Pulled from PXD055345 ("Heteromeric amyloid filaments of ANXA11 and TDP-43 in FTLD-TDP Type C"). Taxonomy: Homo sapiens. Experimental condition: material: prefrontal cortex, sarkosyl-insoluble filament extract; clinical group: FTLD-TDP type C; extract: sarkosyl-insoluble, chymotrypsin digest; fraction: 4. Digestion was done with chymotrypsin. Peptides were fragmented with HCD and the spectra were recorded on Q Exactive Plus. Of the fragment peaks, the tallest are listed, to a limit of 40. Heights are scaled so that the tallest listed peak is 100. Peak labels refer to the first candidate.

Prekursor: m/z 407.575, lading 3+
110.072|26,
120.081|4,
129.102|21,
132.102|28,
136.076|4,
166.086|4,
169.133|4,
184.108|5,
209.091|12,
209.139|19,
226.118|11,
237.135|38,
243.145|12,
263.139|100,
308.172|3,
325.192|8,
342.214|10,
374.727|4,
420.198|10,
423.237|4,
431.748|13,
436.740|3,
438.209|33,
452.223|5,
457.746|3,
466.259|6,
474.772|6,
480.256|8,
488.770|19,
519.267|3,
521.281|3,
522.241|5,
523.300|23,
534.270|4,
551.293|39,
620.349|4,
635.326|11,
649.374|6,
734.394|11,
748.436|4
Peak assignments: y1 at 132.102, immonium H at 110.072, b9++ at 488.770, b8++ at 431.748, b2 at 243.145, b2-NH3 at 226.118, b3 at 342.214, b6++ at 325.192, b9-NH3++ at 480.256, b6 at 649.374, b8-NH3++ at 423.237, b7++ at 374.727, internal-LGH at 308.172
Peptide: NKVLGHVNNIL (99%)
Monoisotopic mass: 1219.7037 Da | Bond coverage: 7 of 10 | Protein match: Ganglioside-induced differentiation-associated protein 1 (GDAP1, Q8TB36) | Protein's organism: Homo sapiens | Observed mass: 1219.703 Da | Order not shown by the fragments: N1-K2, L4-H6